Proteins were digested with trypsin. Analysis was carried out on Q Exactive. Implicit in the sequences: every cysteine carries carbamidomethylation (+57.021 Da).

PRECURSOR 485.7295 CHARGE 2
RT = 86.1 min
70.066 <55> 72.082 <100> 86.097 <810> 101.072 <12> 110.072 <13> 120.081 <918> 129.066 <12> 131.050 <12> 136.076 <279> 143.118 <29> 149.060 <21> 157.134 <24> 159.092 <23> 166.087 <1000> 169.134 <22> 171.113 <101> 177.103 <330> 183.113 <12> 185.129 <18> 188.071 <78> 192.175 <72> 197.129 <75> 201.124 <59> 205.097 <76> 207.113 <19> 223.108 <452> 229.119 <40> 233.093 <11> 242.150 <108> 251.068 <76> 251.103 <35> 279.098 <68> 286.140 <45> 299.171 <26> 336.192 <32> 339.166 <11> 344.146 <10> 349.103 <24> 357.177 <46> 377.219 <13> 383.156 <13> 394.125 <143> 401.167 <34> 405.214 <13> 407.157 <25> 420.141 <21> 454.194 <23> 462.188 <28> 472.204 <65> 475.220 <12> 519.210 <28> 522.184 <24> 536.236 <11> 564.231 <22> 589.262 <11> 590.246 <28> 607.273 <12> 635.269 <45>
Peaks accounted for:
- 166.09: y1+
- 223.11: y2+
- 336.19: y3+
- 279.10: b2+
- 394.13: b3+
- 564.23: b5+
- 635.27: b6+
- 205.10: y2-H2O+
- 251.10: a2+
- 536.24: a5+
- 607.27: a6+
- 101.07: GA-CO internal
- 129.07: GA internal
- 143.12: IG-CO internal
- 157.13: AL-CO internal
- 171.11: IG internal
- 185.13: AL internal
- 201.12: DI-CO internal
- 229.12: DI internal
- 242.15: IGA internal
- 286.14: DIG internal
- 299.17: GALG internal
- 344.15: DDI internal
- 357.18: DIGA internal
- 401.17: DDIG internal
- 86.10: imm L/I
- 120.08: imm F
- 136.08: imm Y
Match: YDDIGALGF
ID confidence: high, 99%
Competing matches: n/a
Mass error: +0.1 ppm
Bond coverage: 6 of 8
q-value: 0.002